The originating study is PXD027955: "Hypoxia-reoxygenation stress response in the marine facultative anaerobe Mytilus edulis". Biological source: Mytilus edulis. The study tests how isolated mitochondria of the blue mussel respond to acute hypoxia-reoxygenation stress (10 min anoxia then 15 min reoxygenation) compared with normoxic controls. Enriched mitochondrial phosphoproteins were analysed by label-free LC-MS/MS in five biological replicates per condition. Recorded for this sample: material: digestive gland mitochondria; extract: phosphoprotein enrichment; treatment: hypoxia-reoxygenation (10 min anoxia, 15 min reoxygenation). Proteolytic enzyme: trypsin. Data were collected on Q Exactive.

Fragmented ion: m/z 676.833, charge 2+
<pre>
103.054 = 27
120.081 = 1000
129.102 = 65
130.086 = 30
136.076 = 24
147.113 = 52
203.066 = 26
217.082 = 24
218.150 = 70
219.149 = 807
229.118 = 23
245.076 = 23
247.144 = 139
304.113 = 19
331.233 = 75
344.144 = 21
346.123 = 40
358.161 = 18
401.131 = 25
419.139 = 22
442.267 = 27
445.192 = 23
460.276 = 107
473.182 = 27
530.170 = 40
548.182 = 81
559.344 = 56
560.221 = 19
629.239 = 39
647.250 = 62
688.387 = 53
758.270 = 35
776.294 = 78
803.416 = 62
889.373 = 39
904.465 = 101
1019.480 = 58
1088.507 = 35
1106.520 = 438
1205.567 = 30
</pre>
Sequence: FVSDTDEVELAK
Confidence: 0.99
Other contenders: none
PTMs: none
Elemental formula: C59H93N13O23
Monoisotopic mass: 1351.6507 Da
Share of listed intensity explained: 87%
Cleavages seen: 10 of 11
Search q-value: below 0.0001
Protein: Eukaryotic translation initiation factor 2 subunit 1 (MEDL_47404, A0A8S3TTB9)
Organism: Mytilus edulis
Order not fixed by the main ion series: F1-V2
Peak assignments:
y(1)	147.113
y(2)	218.150
y(3)	331.233
y(4)	460.276
y(5)	559.344
y(6)	688.387
y(7)	803.416
y(8)	904.465
y(9)	1019.480
y(10)	1106.520
b(2)	247.144
y(1)-H2O	129.102
y(1)-NH3	130.086
y(4)-H2O	442.267
y(10)-H2O	1088.507
a(2)	219.149
internal SD	203.066
internal DT	217.082
internal EV	229.118
internal DE	245.076
internal SDT	304.113
internal DEV	344.144
internal TDE	346.123
internal EVE	358.161
internal SDTD	419.139
internal TDEV	445.192
Imm-F	120.081